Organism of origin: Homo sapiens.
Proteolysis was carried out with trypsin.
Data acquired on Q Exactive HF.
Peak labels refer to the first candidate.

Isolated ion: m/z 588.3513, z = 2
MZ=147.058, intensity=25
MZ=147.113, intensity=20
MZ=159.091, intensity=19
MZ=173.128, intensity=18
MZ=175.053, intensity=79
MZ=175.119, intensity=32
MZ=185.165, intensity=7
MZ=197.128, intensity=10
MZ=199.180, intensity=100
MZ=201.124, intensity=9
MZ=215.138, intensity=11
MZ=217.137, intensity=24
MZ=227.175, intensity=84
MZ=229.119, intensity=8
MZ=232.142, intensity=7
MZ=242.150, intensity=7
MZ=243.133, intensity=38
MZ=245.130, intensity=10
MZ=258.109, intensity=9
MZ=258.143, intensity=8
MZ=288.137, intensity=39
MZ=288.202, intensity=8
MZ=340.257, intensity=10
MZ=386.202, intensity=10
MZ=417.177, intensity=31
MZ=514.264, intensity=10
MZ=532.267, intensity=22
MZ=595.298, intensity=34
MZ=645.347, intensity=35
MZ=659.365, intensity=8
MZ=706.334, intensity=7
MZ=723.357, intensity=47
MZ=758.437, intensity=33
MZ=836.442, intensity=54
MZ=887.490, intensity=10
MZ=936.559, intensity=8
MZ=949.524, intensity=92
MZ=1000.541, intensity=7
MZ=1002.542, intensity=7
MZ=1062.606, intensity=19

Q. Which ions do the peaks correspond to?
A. y1 175.119, y4 595.298, y5 723.357, y6 836.442, y7 949.524, y8 1062.606, b2 227.175, b3 340.257, y5-NH3 706.334, a2 199.180, LQ internal 242.150, imm(W) 159.091

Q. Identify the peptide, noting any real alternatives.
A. ILLLQSWFR
Reliability: 0.99

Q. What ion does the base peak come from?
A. m/z: 199.180 | Ion: a2 | Description: the first 2 residues (IL), charge 1+, minus CO

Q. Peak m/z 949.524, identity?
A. Ion y7 is the peak at m/z 949.524: the last 7 residues (LLQSWFR), charge 1+.